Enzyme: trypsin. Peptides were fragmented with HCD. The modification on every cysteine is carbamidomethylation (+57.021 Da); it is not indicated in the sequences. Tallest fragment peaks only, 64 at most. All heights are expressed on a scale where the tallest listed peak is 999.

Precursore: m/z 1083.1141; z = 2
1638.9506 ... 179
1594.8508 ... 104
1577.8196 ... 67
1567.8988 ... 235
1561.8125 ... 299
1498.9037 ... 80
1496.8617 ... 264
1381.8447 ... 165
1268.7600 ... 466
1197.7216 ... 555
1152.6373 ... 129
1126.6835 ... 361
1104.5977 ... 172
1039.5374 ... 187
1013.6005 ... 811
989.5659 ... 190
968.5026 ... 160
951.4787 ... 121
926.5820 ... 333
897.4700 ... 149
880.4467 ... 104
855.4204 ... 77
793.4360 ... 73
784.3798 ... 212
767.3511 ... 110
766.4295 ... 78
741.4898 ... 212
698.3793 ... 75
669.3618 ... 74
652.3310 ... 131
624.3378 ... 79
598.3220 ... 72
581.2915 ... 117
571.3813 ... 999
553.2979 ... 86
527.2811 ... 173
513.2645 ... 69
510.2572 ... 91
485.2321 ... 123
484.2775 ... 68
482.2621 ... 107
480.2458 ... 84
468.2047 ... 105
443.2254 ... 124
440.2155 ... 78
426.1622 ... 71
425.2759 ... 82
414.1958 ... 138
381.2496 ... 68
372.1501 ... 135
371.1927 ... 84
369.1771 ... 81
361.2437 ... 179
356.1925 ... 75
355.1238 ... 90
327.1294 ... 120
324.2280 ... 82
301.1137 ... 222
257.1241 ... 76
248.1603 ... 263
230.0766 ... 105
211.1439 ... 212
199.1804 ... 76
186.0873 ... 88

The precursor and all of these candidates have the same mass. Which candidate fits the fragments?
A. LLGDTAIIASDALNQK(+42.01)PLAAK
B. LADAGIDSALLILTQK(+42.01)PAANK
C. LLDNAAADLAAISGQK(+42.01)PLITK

Answer: C (LLDNAAADLAAISGQK(+42.01)PLITK).

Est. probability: 0.90
Peak identities: 571.38 [y5] | 1013.60 [y9] | 1197.72 [y11] | 1268.76 [y12] | 1126.68 [y10] | 926.58 [y8] | 1496.86 [y14] | 248.16 [y2] | 1567.90 [y15] | 301.11 [DNA internal] | 211.14 [PL internal] | 784.38 [b8] | 741.49 [y6] | 1039.54 [b11] | 361.24 [y3] | 1638.95 [y16] | 527.28 [b5] | 1381.84 [y13] | 968.50 [b10] | 897.47 [b9] | 414.20 [LDNA internal] | 372.15 [DNAA internal] | 652.33 [b7-17] | 1152.64 [b12] | 443.23 [SGQK(+42.01) internal] | 951.48 [b10-17] | 581.29 [b6-17] | 767.35 [b8-17] | 230.08 [DN internal] | 1594.85 [b16] | 880.45 [b9-17] | 510.26 [b5-17] | 186.09 [NA internal] | 371.19 [AADL internal] | 425.28 [PLIT internal] | 324.23 [PLI internal] | 257.12 [NAA internal] | 199.18 [a2] | 356.19 [GQK(+42.01) internal] | 669.36 [b7] | 598.32 [b6] | 381.25 [K(+42.01)PL internal] | 1577.82 [b16-17]